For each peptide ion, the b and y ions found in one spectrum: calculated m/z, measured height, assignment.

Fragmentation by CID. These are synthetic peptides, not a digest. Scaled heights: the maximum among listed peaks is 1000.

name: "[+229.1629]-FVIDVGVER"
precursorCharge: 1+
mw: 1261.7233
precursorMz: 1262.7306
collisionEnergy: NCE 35
peaks:
  - [559.320, 1000, "y5"]
  - [1088.619, 800, "b8"]
  - [704.418, 640, "b4"]
  - [959.576, 320, "b7"]
  - [860.508, 280, "b6"]
  - [803.486, 270, "b5"]
  - [476.307, 120, "b2"]
  - [589.391, 120, "b3"]
  - [674.347, 50, "y6"]
  - [377.239, 40, "b1"]
  - [460.251, 40, "y4"]
  - [886.499, 30, "y8"]
  - [787.431, 20, "y7"]

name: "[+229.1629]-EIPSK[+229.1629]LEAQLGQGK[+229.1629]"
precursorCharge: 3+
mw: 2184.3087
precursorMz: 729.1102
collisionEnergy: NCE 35
peaks:
  - [857.517, 1000, "y12++"]
  - [628.387, 790, "b7++"]
  - [618.377, 630, "y4"]
  - [784.477, 620, "b10++"]
  - [663.905, 440, "b8++"]
  - [914.059, 370, "y13++"]
  - [359.213, 360, "b1"]
  - [472.297, 310, "b2"]
  - [930.557, 260, "y7"]
  - [877.017, 240, "b12++"]
  - [433.297, 200, "y2"]
  - [563.865, 200, "b6++"]
  - [507.323, 130, "b5++"]
  - [812.987, 130, "b11++"]
  - [859.520, 130, "y6"]
  - [561.356, 120, "y3"]
  - [376.276, 100, "y1"]
  - [905.527, 80, "b13++"]
  - [1059.600, 80, "y8"]
  - [765.474, 50, "y10++"]
  - [1172.684, 50, "y9"]
  - [731.461, 40, "y5"]
  - [808.990, 40, "y11++"]
  - [656.382, 30, "b4"]
  - [1255.766, 30, "b7"]
  - [1126.724, 20, "b6"]
  - [1326.803, 20, "b8"]
  - [569.350, 10, "b3"]
  - [1454.862, 10, "b9"]

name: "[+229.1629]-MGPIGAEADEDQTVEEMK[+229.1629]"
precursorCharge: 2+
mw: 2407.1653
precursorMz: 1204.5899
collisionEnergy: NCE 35
peaks:
  - [1071.534, 1000, "b9"]
  - [1315.604, 850, "b11"]
  - [1093.576, 650, "y7"]
  - [1337.646, 650, "y9"]
  - [885.470, 500, "b7"]
  - [1523.710, 360, "y11"]
  - [765.401, 350, "y4"]
  - [628.369, 270, "b4"]
  - [636.359, 270, "y3"]
  - [507.316, 260, "y2"]
  - [1780.811, 260, "y14"]
  - [685.390, 220, "b5"]
  - [756.428, 210, "b6"]
  - [1452.673, 210, "y10"]
  - [965.518, 190, "y6"]
  - [956.507, 170, "b8"]
  - [864.470, 160, "y5"]
  - [1652.752, 150, "y12"]
  - [1772.821, 130, "b15"]
  - [1901.864, 130, "b16"]
  - [376.276, 120, "y1"]
  - [1024.488, 110, "y17++"]
  - [1443.662, 110, "b12"]
  - [1643.778, 110, "b14"]
  - [418.232, 90, "b2"]
  - [1544.710, 90, "b13"]
  - [1723.789, 80, "y13"]
  - [361.211, 70, "b1"]
  - [1990.948, 70, "y16"]
  - [1208.603, 50, "y8"]
  - [947.451, 30, "y15++"]
  - [995.977, 30, "y16++"]
  - [515.285, 20, "b3"]
  - [1893.895, 10, "y15"]

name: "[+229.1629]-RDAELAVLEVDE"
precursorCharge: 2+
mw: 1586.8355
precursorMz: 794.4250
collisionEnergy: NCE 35
peaks:
  - [613.851, 1000, "b9++"]
  - [720.898, 990, "b11++"]
  - [663.385, 550, "b10++"]
  - [492.787, 210, "b7++"]
  - [984.568, 190, "b7"]
  - [549.329, 160, "b8++"]
  - [701.378, 110, "b4"]
  - [885.499, 110, "b6"]
  - [1097.652, 110, "b8"]
  - [443.253, 100, "b6++"]
  - [1226.694, 80, "b9"]
  - [501.298, 60, "b2"]
  - [703.351, 50, "y6"]
  - [814.462, 50, "b5"]
  - [572.335, 40, "b3"]
  - [774.388, 40, "y7"]
  - [604.282, 30, "y5"]
  - [1325.763, 30, "b10"]
  - [263.087, 20, "y2"]
  - [386.271, 20, "b1"]
  - [491.198, 20, "y4"]
  - [887.472, 20, "y8"]
  - [1016.515, 20, "y9"]
  - [362.156, 10, "y3"]
  - [1087.552, 10, "y10"]

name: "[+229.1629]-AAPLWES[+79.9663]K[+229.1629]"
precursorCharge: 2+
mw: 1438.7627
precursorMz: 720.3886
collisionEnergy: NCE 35
peaks:
  - [672.317, 1000, "y3"]
  - [376.276, 100, "y1"]
  - [372.244, 90, "b2"]
  - [301.207, 50, "b1"]
  - [971.480, 50, "y5"]
  - [1068.533, 50, "y6"]
  - [897.503, 40, "b6"]
  - [543.274, 20, "y2"]
  - [570.289, 20, "y7++"]
  - [582.381, 20, "b4"]
  - [768.461, 20, "b5"]
  - [1139.570, 20, "y7"]
  - [858.396, 10, "y4"]

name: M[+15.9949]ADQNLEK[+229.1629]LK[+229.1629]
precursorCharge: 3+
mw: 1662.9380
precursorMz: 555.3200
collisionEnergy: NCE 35
peaks:
  - [723.440, 1000, "y8++"]
  - [488.334, 983, "y4++"]
  - [665.927, 583, "y7++"]
  - [376.276, 567, "y1"]
  - [489.360, 567, "y2"]
  - [544.876, 433, "y5++"]
  - [423.812, 400, "y3++"]
  - [601.897, 400, "y6++"]
  - [644.842, 267, "b9++"]
  - [588.300, 217, "b8++"]
  - [689.292, 167, "b6"]
  - [758.959, 150, "y9++"]
  - [462.165, 100, "b4"]
  - [219.080, 83, "b2"]
  - [334.107, 83, "b3"]
  - [576.208, 50, "b5"]
  - [818.335, 50, "b7"]

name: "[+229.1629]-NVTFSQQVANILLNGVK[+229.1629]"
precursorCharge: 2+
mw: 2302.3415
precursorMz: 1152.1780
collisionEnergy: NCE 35
peaks:
  - [1133.615, 1000, "b8"]
  - [872.577, 930, "y6"]
  - [1034.547, 880, "b7"]
  - [1170.741, 810, "y9"]
  - [1431.779, 710, "b11"]
  - [759.493, 580, "y5"]
  - [1318.695, 500, "b10"]
  - [646.409, 490, "y4"]
  - [532.366, 460, "y3"]
  - [1099.704, 450, "y8"]
  - [1204.652, 440, "b9"]
  - [691.398, 430, "b4"]
  - [1544.863, 420, "b12"]
  - [906.488, 410, "b6"]
  - [376.276, 400, "y1"]
  - [1269.809, 400, "y10"]
  - [1612.958, 390, "y13"]
  - [1397.868, 350, "y11"]
  - [443.282, 320, "b2"]
  - [544.329, 320, "b3"]
  - [985.661, 320, "y7"]
  - [778.430, 290, "b5"]
  - [1928.080, 290, "b16"]
  - [1657.948, 270, "b13"]
  - [1771.990, 240, "b14"]
  - [1861.074, 230, "y15"]
  - [1525.926, 200, "y12"]
  - [1760.027, 190, "y14"]
  - [344.213, 110, "b1"]
  - [475.344, 90, "y2"]
  - [1829.012, 50, "b15"]
  - [1960.143, 40, "y16"]
  - [763.467, 10, "y12++"]
  - [806.983, 10, "y13++"]

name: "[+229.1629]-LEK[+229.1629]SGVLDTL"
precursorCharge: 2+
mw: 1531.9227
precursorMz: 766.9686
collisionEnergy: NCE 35
peaks:
  - [650.897, 1000, "b8++"]
  - [536.842, 190, "b6++"]
  - [593.384, 180, "b7++"]
  - [701.421, 180, "b9++"]
  - [487.308, 80, "b5++"]
  - [472.297, 50, "b2"]
  - [1061.640, 40, "y8"]
  - [829.555, 30, "b3"]
  - [1072.677, 30, "b6"]
  - [1190.683, 30, "y9"]
  - [343.254, 20, "b1"]
  - [916.587, 10, "b4"]
  - [973.608, 10, "b5"]
  - [1185.761, 10, "b7"]

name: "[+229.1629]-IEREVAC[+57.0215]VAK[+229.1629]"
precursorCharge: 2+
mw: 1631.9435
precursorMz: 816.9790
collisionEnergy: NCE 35
peaks:
  - [581.334, 1000, "y8++"]
  - [376.276, 390, "y1"]
  - [1257.682, 360, "b9"]
  - [447.313, 310, "y2"]
  - [777.449, 300, "y5"]
  - [629.345, 260, "b9++"]
  - [876.517, 240, "y6"]
  - [706.412, 220, "y4"]
  - [1186.645, 220, "b8"]
  - [757.441, 200, "b4"]
  - [628.398, 180, "b3"]
  - [927.546, 180, "b6"]
  - [1005.560, 180, "y7"]
  - [472.297, 170, "b2"]
  - [645.856, 140, "y9++"]
  - [546.381, 130, "y3"]
  - [1161.661, 110, "y8"]
  - [856.509, 80, "b5"]
  - [593.826, 60, "b8++"]
  - [343.254, 50, "b1"]
  - [1087.577, 50, "b7"]
  - [544.292, 40, "b7++"]
  - [1290.704, 40, "y9"]
  - [428.758, 10, "b5++"]
  - [464.277, 10, "b6++"]

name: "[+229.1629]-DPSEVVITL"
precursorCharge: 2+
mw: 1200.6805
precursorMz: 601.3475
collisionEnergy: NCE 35
peaks:
  - [969.545, 1000, "b7"]
  - [856.461, 579, "b6"]
  - [233.150, 369, "y2"]
  - [544.370, 184, "y5"]
  - [346.234, 158, "y3"]
  - [757.393, 158, "b5"]
  - [857.498, 132, "y8"]
  - [445.302, 79, "y4"]
  - [658.325, 26, "b4"]

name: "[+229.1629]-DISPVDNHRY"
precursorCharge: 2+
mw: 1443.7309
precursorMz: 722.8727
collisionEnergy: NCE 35
peaks:
  - [589.284, 1000, "y4"]
  - [856.461, 920, "b6"]
  - [632.336, 340, "b9++"]
  - [345.197, 270, "b1"]
  - [545.313, 240, "b3"]
  - [642.366, 220, "b4"]
  - [900.432, 200, "y7"]
  - [987.464, 190, "y8"]
  - [1100.548, 170, "y9"]
  - [458.281, 150, "b2"]
  - [704.311, 110, "y5"]
  - [970.504, 100, "b7"]
  - [554.285, 70, "b8++"]
  - [475.241, 60, "y3"]
  - [741.434, 60, "b5"]
  - [1107.563, 30, "b8"]
  - [338.182, 20, "y2"]
  - [803.379, 10, "y6"]